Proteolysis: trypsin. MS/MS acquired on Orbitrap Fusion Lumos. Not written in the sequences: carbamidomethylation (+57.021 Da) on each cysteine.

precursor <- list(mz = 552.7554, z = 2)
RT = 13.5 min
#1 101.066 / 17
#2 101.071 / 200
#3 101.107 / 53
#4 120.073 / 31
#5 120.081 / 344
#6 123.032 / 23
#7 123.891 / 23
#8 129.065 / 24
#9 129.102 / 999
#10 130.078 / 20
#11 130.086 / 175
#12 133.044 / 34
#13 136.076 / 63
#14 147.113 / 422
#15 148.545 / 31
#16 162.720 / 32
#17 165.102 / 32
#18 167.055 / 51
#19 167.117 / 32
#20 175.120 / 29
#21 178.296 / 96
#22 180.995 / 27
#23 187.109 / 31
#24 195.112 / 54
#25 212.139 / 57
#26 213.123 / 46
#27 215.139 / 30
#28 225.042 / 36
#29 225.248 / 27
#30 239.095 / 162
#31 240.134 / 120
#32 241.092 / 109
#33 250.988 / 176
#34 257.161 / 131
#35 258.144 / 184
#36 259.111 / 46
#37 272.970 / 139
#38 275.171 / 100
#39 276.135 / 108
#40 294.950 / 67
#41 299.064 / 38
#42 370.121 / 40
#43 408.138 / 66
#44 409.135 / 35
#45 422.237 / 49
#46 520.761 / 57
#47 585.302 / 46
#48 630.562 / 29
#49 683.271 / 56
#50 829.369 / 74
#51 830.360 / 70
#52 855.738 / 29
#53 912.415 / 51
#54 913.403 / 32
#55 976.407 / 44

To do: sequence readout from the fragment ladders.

The 2+ precursor at m/z 552.7554 corresponds to a neutral mass of 1103.496 Da.

y fragments, read from the C-terminus, starting with one water and one proton (19.018):
y1 147.113: +128.095 = K
y2 275.171: +128.058 = Q
y3 422.237: +147.066 = F
y4 585.302: +163.065 = Y
y6 829.369: +244.067 = maybe D + E; order not shown
y7 976.407: +147.038 = M(+15.99)
Interval from the last y ion to the full peptide (MH+): 128.10 = K

b ladder from the N-terminus, baseline proton = 1.007:
b2 276.135: +275.128 = maybe F + Q, or K + M(+15.99); order not shown
b(n) 683.271: +407.136 = residues left unassigned
What is left from the last b ion to MH+ less water: 403.22 = residues left unassigned

These steps get as far as KM[Oxidation](244.067 Da)YFQK, leaving the gaps open.

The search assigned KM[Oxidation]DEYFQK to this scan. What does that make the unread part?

DE weighs 244.070, for the gap of 244.067.
Calculated mass 1103.496 Da; observed 1103.496 Da.

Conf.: 0.99
Peak identities: immonium Q at 101.071 | a1 at 101.107 | immonium F at 120.081 | y1-H2O at 129.102 | y1-NH3 at 130.086 | immonium Y at 136.076 | y1 at 147.113 | b2-CH4SO at 212.139 | y2-H2O at 257.161 | y2-NH3 at 258.144 | b2-NH3 at 259.111 | y2 at 275.171 | b2 at 276.135 | internal DEY at 408.138 | y3 at 422.237 | y4 at 585.302 | b5 at 683.271 | y6 at 829.369 | y7 at 976.407